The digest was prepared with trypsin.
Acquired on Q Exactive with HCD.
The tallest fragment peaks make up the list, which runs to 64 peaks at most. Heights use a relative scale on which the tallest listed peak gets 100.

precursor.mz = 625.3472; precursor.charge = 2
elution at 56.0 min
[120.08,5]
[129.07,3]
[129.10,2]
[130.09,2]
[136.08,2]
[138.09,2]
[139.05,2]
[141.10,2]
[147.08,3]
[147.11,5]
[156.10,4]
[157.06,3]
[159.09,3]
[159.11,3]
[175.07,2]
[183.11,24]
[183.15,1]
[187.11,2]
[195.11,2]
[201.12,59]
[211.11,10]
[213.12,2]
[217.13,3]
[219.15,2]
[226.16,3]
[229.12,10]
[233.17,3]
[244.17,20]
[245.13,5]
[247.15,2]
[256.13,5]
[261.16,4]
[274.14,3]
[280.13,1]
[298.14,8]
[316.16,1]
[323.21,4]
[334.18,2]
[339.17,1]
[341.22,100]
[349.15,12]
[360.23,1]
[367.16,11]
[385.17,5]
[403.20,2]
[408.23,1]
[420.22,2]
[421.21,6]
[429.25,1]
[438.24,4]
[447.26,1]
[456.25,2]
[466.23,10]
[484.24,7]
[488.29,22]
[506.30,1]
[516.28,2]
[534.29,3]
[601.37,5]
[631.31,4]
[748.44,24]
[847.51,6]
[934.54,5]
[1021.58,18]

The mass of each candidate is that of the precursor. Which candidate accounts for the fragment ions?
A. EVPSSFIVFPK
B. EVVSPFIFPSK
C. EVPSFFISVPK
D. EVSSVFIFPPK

Candidate D. Per candidate, the matched b and y ions number 4 for A, 3 for B, 4 for C and 10 for D.

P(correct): 99%
Fragment annotation: y1 +K at 147.11, y2 +P at 244.17, y3 +P at 341.22, y4 +F at 488.29, y5 +I at 601.37, y6 +F at 748.44, y7 +V at 847.51, y8 +S at 934.54, y9 +S at 1021.58, b2 +EV at 229.12, y1-H2O at 129.10, y1-NH3 at 130.09, y2-H2O at 226.16, y3-H2O at 323.21, b2-H2O at 211.11, b3-H2O at 298.14, b4-H2O at 385.17, b5-H2O at 484.24, b6-H2O at 631.31, a2 at 201.12, internal SS-CO at 147.08, internal SS-H2O at 157.06, internal VS-CO at 159.11, internal SS at 175.07, internal VS at 187.11, internal PP at 195.11, internal FP-CO at 217.13, internal VF-CO at 219.15, internal FI-CO at 233.17, internal FP at 245.13, internal VF at 247.15, internal VSS-H2O at 256.13, internal FI at 261.16, internal VSS at 274.14, internal SVF at 334.18, internal VFI at 360.23, internal FIF at 408.23, internal SSVF at 421.21, internal SVFI at 447.26, imm F at 120.08